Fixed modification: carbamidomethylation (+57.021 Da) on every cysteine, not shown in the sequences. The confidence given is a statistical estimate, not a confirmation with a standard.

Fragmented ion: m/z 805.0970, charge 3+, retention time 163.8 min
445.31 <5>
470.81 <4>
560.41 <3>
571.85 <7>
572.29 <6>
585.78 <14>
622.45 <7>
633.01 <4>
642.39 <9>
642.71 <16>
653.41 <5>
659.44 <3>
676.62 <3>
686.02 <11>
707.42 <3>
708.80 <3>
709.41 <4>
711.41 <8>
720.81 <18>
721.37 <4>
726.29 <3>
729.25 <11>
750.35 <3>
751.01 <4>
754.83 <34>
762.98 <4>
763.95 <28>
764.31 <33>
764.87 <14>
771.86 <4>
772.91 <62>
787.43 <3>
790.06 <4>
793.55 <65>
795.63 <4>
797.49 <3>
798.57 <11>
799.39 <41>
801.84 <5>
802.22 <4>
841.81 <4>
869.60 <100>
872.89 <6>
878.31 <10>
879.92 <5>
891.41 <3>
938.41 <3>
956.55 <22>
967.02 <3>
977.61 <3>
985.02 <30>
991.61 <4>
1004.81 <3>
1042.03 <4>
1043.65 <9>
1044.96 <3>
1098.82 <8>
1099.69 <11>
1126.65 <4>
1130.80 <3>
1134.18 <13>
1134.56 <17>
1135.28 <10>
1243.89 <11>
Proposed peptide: GIGAAAMGYGHAIISSSPIDVNLAK
How sure: 99%
Next best: none
Molecular formula: C106H173N29O33S
Monoisotopic mass: 2412.2471 Da
Mass error: +9.1 ppm
Cleavages seen: 10 of 24
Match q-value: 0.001
Measured neutral mass: 2412.269 Da
Order not fixed by the main ion series: G1-M7, G8-I13, P18-I19, D20-V21, N22-L23
Ions assigned: {"445.31": "y4", "572.29": "b7", "585.78": "b13++", "622.45": "y12++", "642.71": "b14++", "659.44": "y6", "686.02": "b15++", "729.25": "b16++", "763.95": "b17-H2O++", "772.91": "b17++", "799.39": "p-H2O+++", "869.60": "y8", "878.31": "b19++", "956.55": "y9", "985.02": "b21++", "1043.65": "y10", "1098.82": "b23++", "1130.80": "y11", "1134.56": "b24++", "1243.89": "y12"}

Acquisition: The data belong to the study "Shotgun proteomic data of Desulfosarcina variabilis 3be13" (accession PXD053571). Derived from Desulfosarcina variabilis str. Montpellier. Experimental condition: strain: 3be13; material: cell pellet. Proteolysis: trypsin. For these measurements the instrument was Bruker Daltonics amaZon series. Fragment tolerance: 0.5 m/z.